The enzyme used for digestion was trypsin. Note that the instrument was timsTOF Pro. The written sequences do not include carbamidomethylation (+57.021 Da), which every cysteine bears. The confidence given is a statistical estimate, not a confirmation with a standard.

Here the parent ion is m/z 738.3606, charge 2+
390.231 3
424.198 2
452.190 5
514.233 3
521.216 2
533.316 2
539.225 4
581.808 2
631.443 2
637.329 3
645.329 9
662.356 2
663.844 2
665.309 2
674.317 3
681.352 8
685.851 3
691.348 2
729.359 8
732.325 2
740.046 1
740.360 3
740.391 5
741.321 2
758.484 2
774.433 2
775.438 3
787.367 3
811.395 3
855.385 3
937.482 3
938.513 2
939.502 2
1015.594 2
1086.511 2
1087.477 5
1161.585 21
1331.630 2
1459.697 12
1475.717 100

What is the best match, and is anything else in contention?
DAQHSYIEAAKDK
P(correct): 99%
Other contenders: n/a

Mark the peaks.
390.231,y3 +KDK
774.433,y7
937.482,y8 +Y
1161.585,y10 +HS
645.329,y11(2+) +Q
452.190,b4
539.225,b5 +S
665.309,b12(2+)
521.216,b5-H2O
729.359,precursor-H2O(2+)
1475.717,precursor

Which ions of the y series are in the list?
y3, y7, y8, y10 and y11.